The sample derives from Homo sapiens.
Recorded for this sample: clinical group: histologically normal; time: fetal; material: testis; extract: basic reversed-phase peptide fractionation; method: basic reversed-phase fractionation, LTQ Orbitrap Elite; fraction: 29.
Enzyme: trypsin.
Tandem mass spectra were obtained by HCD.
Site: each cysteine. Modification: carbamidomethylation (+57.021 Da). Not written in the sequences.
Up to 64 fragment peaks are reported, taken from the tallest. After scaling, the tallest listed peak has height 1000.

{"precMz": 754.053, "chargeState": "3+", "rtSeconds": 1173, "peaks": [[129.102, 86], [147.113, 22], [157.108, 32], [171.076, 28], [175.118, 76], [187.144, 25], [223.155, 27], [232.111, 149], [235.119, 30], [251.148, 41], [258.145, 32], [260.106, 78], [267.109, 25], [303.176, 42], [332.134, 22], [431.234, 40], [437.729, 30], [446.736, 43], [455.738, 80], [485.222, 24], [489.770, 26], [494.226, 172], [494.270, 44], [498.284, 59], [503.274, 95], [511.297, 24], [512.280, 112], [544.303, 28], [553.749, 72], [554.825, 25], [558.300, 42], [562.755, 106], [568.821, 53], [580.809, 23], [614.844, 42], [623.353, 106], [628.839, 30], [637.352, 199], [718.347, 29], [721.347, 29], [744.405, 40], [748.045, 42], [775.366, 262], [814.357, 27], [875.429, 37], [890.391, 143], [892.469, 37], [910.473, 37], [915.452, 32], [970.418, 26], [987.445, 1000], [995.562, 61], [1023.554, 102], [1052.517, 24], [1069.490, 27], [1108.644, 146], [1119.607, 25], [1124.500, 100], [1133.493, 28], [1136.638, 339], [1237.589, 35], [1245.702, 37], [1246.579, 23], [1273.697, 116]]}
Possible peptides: {"RPKEPNSTILHPN(+0.98)GGTEQGAR": "99%"}
Explained intensity: 79%
Protein match: Plasma membrane ascorbate-dependent reductase CYBRD1 (CYBRD1, Q53TN4)
Residues: 226-246
Organism: Homo sapiens
Precursor neutral mass: 2259.137 Da
Residues the ladder does not order: P2-E4, P5-T8, G15-E17, G19-A20
Peaks accounted for:
175.118: y1
303.176: y3
431.234: y4
718.347: y7
775.366: y8
890.391: y9
987.445: y10
494.226: y10^2
1124.500: y11
562.755: y11^2
1237.589: y12
875.429: y17^2
1052.517: y20^2
511.297: b4
910.473: b8
455.738: b8^2
1023.554: b9
512.280: b9^2
1136.638: b10
568.821: b10^2
1273.697: b11
637.352: b11^2
915.452: b17^2
157.108: y1-H2O
970.418: y10-NH3
485.222: y10-H2O^2
553.749: y11-H2O^2
494.270: b4-NH3
446.736: b8-H2O^2
503.274: b9-H2O^2
1119.607: b10-NH3
628.839: b11-NH3^2
995.562: a9
1108.644: a10
1245.702: a11
748.045: p-H2O^3
223.155: int LH-CO
235.119: int HP
251.148: int LH
258.145: int KE